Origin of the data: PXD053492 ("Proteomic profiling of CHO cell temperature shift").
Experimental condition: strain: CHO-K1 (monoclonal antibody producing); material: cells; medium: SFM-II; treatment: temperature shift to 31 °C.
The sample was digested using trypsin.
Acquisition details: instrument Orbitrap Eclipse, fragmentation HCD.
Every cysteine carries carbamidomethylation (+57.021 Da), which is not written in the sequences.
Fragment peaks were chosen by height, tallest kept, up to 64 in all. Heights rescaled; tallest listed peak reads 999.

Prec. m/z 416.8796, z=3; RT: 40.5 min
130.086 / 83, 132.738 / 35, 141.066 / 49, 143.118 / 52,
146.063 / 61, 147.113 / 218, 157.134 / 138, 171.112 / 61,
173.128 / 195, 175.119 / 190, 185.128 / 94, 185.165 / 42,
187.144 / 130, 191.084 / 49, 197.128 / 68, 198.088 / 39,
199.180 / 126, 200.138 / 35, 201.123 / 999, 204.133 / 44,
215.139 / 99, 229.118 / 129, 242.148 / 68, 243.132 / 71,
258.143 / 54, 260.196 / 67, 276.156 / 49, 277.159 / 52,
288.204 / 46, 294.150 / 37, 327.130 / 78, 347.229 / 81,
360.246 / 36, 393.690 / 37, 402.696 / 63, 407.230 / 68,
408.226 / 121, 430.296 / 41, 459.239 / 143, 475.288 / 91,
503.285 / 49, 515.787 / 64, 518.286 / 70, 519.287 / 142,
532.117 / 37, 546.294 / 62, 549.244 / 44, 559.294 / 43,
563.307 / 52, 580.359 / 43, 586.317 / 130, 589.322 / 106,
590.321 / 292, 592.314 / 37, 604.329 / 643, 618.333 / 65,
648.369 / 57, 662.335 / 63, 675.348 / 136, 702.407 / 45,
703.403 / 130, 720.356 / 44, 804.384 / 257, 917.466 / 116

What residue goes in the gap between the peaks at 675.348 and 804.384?
Observed difference: 129.036. Matching residue: glutamate (E). Residue mass: 129.043.

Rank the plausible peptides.
  MSLIEEEGGKR (0.99)

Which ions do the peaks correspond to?
804.384 y7, 175.119 y1, 459.239 y8(2+), 675.348 y6, 917.466 y8, 515.787 y9(2+), 402.696 y7(2+), 546.294 y5, 191.084 a2, 559.294 y10(2+), 393.690 y7-H2O(2+)

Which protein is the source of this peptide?
Alpha-1,4 glucan phosphorylase (Pygl, A0A9J7GYB8), residues 429 to 439; it is shared, with other genes numbering 2.

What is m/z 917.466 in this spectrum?
Ion y8 is the peak at m/z 917.466: the last 8 residues (IEEEGGKR), charge 1+.

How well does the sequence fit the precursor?
The error is -0.8 ppm, given a calculated m/z of 416.8799.